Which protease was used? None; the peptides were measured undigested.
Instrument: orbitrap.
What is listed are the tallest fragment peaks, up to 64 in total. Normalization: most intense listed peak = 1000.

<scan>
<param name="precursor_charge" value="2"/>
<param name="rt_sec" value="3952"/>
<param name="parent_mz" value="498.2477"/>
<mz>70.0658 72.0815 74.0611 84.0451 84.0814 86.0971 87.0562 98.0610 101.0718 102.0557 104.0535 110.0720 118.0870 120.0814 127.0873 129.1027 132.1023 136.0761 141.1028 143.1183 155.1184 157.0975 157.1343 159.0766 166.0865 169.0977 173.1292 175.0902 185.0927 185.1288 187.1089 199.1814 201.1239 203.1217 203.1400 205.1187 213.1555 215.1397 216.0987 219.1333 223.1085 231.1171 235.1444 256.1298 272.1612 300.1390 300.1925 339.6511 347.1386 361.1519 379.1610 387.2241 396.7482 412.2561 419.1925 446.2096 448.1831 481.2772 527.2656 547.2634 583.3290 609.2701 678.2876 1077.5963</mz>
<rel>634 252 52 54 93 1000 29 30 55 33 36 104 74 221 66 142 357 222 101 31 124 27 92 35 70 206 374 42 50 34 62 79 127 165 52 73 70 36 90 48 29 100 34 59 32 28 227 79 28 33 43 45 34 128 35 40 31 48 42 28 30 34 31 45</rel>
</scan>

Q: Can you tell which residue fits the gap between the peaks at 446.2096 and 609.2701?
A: The spacing comes out at 163.0605. That corresponds to tyrosine (Y), residue mass 163.0633.

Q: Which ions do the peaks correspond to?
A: 132.1023 -> y1; 203.1400 -> y2; 300.1925 -> y3; 387.2241 -> y4; 231.1171 -> b2; 446.2096 -> b4; 609.2701 -> b5; 185.1288 -> y2-H2O; 300.1390 -> b3-H2O; 678.2876 -> b6-H2O; 203.1217 -> a2; 141.1028 -> internal PA-CO; 157.0975 -> internal SP-CO; 169.0977 -> internal PA; 185.0927 -> internal SP; 216.0987 -> internal SQ; 256.1298 -> internal SPA; 347.1386 -> internal MSQ; 361.1519 -> internal SQY-H2O; 379.1610 -> internal SQY; 419.1925 -> internal YSPA; 70.0658 -> Imm-P; 72.0815 -> Imm-V; 84.0451 -> Imm-Q-NH3; 86.0971 -> Imm-L/I; 101.0718 -> Imm-Q; 104.0535 -> Imm-M; 136.0761 -> Imm-Y

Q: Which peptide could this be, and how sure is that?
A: {"VMSQYSPAI": "99%"}

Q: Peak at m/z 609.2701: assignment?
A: At m/z 609.2701: b5, corresponding to the first 5 residues (VMSQY), charge 1+.

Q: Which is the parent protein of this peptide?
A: Nck-associated protein 1 (NCKAP1, Q9Y2A7), residues 1014 to 1022.

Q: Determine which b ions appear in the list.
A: b2, b4 and b5.

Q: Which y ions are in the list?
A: y1, y2, y3 and y4.